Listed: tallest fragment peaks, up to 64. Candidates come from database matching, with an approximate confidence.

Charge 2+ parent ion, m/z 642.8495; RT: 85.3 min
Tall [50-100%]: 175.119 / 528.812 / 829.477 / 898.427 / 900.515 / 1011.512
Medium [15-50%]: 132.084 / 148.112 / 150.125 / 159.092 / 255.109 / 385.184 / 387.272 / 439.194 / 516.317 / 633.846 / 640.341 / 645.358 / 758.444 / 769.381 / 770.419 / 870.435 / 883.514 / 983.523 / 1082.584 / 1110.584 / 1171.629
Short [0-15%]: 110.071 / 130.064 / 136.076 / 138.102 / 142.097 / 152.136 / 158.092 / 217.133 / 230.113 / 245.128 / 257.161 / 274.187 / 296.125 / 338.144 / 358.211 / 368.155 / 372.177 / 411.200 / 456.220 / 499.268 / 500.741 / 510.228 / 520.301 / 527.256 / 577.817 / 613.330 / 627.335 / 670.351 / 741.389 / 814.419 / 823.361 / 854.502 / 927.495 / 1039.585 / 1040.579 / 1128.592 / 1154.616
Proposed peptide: [Acetyl]-ADRAALEELVR
Probability correct: 0.99
Competing matches: none in contention
Mods: acetylation on the N-terminus
Molecular formula: C54H93N17O19
Calculated mass: 1283.6834 Da
Mass error: +0.8 ppm
Bonds covered: 9 of 10
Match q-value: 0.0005
Peak identities:
  158.092 y1-NH3
  175.119 y1
  257.161 y2-NH3
  274.187 y2
  368.155 b3-NH3
  372.177 LEE internal
  385.184 b3
  387.272 y3
  439.194 b4-NH3
  456.220 b4
  510.228 b5-NH3
  516.317 y4
  520.301 y9-NH3²⁺
  527.256 b5
  528.812 y9²⁺
  577.817 y10-NH3²⁺
  633.846 precursor-H2O²⁺
  640.341 b6
  645.358 y5
  741.389 a7
  758.444 y6
  769.381 b7
  829.477 y7
  870.435 a8
  898.427 b8
  900.515 y8
  983.523 a9
  1011.512 b9
  1039.585 y9-NH3
  1082.584 a10
  1110.584 b10
  1154.616 y10-NH3

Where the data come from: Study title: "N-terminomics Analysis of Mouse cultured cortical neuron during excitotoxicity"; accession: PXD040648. Organism(s): Mus musculus. The study asks which neuronal proteins are proteolytically processed during glutamate-induced excitotoxicity, using N-terminomics (TAILS) on cultured mouse cortical neurons. Untreated neurons and neurons treated with 100 µM glutamate, with or without 20 µM calpeptin, for 30 or 240 min were differentially dimethyl-labelled and combined 1:1, in three biological replicates. These runs appear to be fractions of a calpeptin plus glutamate, 240 min, replicate 3 mix. Sample conditions: strain: C57BL/6; material: primary cortical neurons (embryonic, 7 days in vitro); medium: neurobasal medium with B27; extract: N-terminal peptide enrichment (TAILS); fraction: fraction 2. Protease: trypsin. Acquisition details: instrument LTQ Orbitrap, fragmentation HCD.